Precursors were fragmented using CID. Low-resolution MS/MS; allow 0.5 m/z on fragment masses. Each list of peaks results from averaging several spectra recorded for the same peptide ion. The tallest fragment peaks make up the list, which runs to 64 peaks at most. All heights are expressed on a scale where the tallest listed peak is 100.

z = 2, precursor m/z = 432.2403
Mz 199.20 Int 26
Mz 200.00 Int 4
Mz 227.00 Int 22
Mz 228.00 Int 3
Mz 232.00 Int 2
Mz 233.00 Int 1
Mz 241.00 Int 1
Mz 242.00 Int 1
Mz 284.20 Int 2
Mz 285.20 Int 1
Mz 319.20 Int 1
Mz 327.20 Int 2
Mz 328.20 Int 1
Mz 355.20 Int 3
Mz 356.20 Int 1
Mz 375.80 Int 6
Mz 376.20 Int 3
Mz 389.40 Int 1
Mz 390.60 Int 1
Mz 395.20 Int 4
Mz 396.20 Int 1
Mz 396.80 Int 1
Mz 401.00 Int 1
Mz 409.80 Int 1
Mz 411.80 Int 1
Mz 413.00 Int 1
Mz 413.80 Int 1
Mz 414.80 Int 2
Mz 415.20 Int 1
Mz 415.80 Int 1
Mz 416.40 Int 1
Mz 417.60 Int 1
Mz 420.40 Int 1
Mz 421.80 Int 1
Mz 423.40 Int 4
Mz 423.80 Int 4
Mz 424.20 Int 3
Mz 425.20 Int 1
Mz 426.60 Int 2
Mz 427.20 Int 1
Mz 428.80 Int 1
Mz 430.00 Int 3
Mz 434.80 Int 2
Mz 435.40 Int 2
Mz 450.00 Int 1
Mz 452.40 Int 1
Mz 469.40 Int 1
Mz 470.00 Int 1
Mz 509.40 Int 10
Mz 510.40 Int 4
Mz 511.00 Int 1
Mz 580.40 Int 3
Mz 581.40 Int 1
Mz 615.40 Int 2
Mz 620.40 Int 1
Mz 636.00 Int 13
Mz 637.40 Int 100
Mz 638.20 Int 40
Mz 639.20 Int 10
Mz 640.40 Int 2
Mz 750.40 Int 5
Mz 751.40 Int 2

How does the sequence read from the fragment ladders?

The precursor has m/z 432.2403 and charge 2+, which gives a neutral mass of 862.466 Da.

Stepping through the y ions from the C-terminus, beginning from water plus a proton (19.018):
y2 232.00: +212.98 = tentatively G + R, or N + V, order unknown
y3 395.20: +163.20 = Y
y4 509.40: +114.20 = N
y5 580.40: +71.00 = A
y6 637.40: +57.00 = G
y7 750.40: +113.00 = L/I
Subtract the last y ion from the whole peptide (MH+): 113.07 = L/I

b ions in order from the N-terminus, measured from a proton (1.007):
b2 227.00: +225.99 = tentatively E + P, or L/I + L/I, order unknown
b3 284.20: +57.20 = G
b4 355.20: +71.00 = A

These singly charged ions give only part of the sequence: LLGANY<gap 212.98>. Any L could be I.

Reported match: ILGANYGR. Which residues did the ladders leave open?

212.98 = GR (calculated 213.123)
Total: 862.466 Da calculated, 862.466 Da from the precursor.

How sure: firm, 99%
Peak annotations:
m/z 232.00: y2
m/z 395.20: y3
m/z 509.40: y4
m/z 580.40: y5
m/z 637.40: y6
m/z 750.40: y7
m/z 375.80: y7++
m/z 227.00: b2
m/z 284.20: b3
m/z 355.20: b4
m/z 199.20: a2
m/z 327.20: a4
m/z 423.40: p-H2O++
m/z 396.20: y3 isotope
m/z 510.40: y4 isotope
m/z 581.40: y5 isotope
m/z 751.40: y7 isotope